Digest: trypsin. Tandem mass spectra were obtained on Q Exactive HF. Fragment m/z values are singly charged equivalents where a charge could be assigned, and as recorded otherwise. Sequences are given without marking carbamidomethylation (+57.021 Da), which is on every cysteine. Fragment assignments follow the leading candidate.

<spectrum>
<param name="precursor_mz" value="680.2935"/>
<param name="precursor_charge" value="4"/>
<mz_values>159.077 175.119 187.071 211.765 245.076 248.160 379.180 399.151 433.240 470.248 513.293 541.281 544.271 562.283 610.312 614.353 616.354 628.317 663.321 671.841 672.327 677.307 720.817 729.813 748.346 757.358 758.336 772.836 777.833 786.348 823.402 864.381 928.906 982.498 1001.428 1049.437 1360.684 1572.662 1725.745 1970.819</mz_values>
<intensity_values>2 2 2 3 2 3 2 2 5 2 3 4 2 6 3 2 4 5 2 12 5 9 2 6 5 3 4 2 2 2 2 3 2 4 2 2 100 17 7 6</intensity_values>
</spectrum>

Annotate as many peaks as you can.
[(248.160, "y2"), (379.180, "b8^2+"), (399.151, "int PGED"), (433.240, "y4"), (470.248, "b5"), (513.293, "a6"), (541.281, "b6"), (544.271, "y5-H2O"), (562.283, "y5"), (628.317, "b7"), (677.307, "y6"), (729.813, "b14^2+"), (748.346, "y7"), (757.358, "b8"), (777.833, "b16-H2O^2+"), (1001.428, "b10"), (1049.437, "y10"), (1572.662, "b16"), (1970.819, "b20")]

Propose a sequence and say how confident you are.
- ARGGQASEEDADRN[+0.9840]GGPGEDADEGQTK - 0.95

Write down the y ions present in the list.
y2, y4, y5, y6, y7 and y10.

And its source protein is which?
Cell growth-regulating nucleolar protein (Lyar, G3GWE6), residues 241 to 267.

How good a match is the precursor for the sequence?
With a calculated m/z of 680.2922, the error comes to +1.9 ppm.